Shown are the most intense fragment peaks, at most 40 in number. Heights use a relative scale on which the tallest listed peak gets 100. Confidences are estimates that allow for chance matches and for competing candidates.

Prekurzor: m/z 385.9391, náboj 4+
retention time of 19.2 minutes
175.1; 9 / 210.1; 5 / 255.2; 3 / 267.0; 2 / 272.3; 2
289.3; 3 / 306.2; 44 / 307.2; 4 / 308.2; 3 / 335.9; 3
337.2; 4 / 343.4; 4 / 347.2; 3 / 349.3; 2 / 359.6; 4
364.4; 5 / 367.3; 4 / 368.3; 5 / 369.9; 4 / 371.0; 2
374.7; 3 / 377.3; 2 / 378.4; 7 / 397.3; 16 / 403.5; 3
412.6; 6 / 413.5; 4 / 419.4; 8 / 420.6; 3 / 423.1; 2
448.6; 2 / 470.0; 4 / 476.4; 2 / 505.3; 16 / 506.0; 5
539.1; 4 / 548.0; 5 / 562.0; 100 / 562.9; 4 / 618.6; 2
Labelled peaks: [(175.1, "y1"), (306.2, "y2"), (419.4, "y3"), (470.0, "b5"), (505.3, "b10²⁺"), (562.0, "b11²⁺")]
Candidates:
* GGMHSSHSLDLIMR, probability 99%
Modifications: none | Elemental formula: C63H105N21O20S2 | Calculated monoisotopic mass: 1539.7286 Da | Mass error: -0.9 ppm | Intensity explained: 58% | Backbone bonds with an ion: 5 of 13 | Protein: Uncharacterized protein (Tb07.21H15.390, Q57XS1) | Measured neutral mass: 1539.727 Da

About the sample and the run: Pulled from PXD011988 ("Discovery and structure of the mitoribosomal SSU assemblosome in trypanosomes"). In terms of species, the sample is from Trypanosoma brucei brucei TREU927. Sample details: strain: TREU927; material: affinity-purified mitoribosomal small subunit assembly intermediate. Enzyme: trypsin. The spectra were recorded on LTQ Orbitrap Elite. Fragment tolerance: 0.5 m/z.